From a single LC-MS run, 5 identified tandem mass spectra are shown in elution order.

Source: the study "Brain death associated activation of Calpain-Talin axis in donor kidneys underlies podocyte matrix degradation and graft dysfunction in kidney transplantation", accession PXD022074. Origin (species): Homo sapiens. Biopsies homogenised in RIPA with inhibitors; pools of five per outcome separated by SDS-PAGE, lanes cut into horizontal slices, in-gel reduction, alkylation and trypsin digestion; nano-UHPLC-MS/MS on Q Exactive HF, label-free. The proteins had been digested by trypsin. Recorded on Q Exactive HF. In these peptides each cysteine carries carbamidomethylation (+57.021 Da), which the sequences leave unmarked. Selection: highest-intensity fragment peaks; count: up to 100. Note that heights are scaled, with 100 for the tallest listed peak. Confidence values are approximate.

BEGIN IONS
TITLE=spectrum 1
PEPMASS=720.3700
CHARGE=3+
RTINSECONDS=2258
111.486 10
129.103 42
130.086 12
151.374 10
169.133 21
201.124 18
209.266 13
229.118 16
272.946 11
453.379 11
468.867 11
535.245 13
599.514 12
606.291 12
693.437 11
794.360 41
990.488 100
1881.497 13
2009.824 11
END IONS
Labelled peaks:
ion	m/z
y5	535.245
y6 +A	606.291
y8 +TS	794.360
y10 +PV	990.488
b2 +EV	229.118
a2	201.124
Candidate: EVTKLDNGQALPVTSASSEGR, 90%
Modified residues: none | Precursor error: +0.7 ppm | Source protein: Solute carrier family 13 member 2 (SLC13A2, Q13183) | Neutral mass: 2158.088 Da

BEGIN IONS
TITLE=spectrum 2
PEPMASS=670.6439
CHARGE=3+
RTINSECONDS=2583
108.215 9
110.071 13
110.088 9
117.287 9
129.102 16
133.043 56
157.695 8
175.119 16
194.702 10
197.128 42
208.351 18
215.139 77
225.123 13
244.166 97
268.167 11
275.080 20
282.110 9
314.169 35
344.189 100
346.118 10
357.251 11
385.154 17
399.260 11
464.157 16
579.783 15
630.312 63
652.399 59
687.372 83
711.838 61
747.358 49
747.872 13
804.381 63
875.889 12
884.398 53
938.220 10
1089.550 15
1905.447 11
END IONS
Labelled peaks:
ion	m/z
y1 +R	175.119
y5	687.372
y5++	344.189
y9++	579.783
y10++ +T	630.312
y11++ +Y	711.838
y12++ +A	747.358
y13++ +N	804.381
y14++ +C	884.398
y14-NH3++	875.889
b2-H2O	225.123
b3-H2O	385.154
a2	215.139
internal CN	275.080
internal CNA	346.118
imm C(cam)	133.043
Candidate: EICNAYTELNDPMRQR, 99%
Modified residues: only the fixed ones | Precursor error: +0.2 ppm | Source protein: Lysine--tRNA ligase (KARS1, Q15046) | Neutral mass: 2008.910 Da

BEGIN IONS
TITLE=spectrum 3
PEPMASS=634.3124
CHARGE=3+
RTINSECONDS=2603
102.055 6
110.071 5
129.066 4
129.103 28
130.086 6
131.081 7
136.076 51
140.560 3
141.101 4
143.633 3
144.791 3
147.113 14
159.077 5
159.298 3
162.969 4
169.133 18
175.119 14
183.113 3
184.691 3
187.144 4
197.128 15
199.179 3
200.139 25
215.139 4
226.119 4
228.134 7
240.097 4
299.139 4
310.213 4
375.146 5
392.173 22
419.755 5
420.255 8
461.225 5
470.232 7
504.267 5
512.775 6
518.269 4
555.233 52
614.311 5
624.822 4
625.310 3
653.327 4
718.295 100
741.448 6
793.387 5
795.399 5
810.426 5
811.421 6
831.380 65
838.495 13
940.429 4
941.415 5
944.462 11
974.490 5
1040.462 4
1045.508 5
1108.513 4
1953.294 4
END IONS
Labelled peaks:
ion	m/z
y1 +R	175.119
y3 +GC	392.173
y4 +Y	555.233
y5 +Y	718.295
y6 +L	831.380
y7 +L	944.462
y8 +T	1045.508
y3-NH3	375.146
b2-NH3	240.097
b6-NH3	653.327
b9-NH3	940.429
b9-H2O++	470.232
internal TL-CO	187.144
internal TL-H2O	197.128
internal TL	215.139
imm E	102.055
imm Y	136.076
Candidate: QQGKEVGETLLYYGCR, 90%
Modified residues: only the fixed ones | Precursor error: +0.2 ppm | Source protein: NADPH--cytochrome P450 reductase (POR, P16435) | Neutral mass: 1899.915 Da

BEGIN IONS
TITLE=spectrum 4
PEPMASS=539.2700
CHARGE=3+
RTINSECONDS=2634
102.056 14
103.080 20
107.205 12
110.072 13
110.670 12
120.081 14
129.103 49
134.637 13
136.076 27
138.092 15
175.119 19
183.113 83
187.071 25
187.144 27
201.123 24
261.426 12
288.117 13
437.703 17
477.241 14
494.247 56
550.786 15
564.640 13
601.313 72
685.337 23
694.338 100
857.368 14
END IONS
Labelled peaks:
ion	m/z
y1 +R	175.119
y6++	437.703
y7++ +L	494.247
y8++ +L	550.786
y9++ +T	601.313
y11++ +GE	694.338
y6-NH3	857.368
y11-H2O++	685.337
a1	102.056
a2	201.123
internal GE	187.071
internal GET	288.117
imm Y	136.076
Candidate: EVGETLLYYGCRR, 95%
Modified residues: only the fixed ones | Precursor error: +3.6 ppm | Source protein: NADPH--cytochrome P450 reductase (POR, P16435) | Neutral mass: 1614.788 Da

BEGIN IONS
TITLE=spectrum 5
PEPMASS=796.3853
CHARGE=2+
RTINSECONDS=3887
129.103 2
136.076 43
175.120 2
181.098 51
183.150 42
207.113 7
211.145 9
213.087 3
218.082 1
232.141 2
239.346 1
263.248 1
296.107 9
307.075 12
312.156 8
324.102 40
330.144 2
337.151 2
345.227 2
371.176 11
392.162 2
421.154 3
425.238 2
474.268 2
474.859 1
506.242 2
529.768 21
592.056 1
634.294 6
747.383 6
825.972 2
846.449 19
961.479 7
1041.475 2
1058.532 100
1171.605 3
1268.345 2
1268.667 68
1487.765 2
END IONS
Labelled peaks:
ion	m/z
y1 +R	175.120
y2 +G	232.141
y3 +L	345.227
y4 +E	474.268
y5 +C	634.294
y6 +L	747.383
y7 +V	846.449
y8 +D	961.479
y9 +P	1058.532
y9++	529.768
y10 +I	1171.605
y11 +P	1268.667
b2 +YC	324.102
b3 +P	421.154
a2	296.107
internal PI-CO	183.150
internal PI	211.145
internal PD	213.087
internal PDV	312.156
internal CPI	371.176
internal IPDV	425.238
imm Y	136.076
Candidate: YCPIPDVLCELGR, 99%
Modified residues: only the fixed ones | Precursor error: +1.6 ppm | Source protein: Peroxisomal bifunctional enzyme (EHHADH, Q08426) | Neutral mass: 1590.756 Da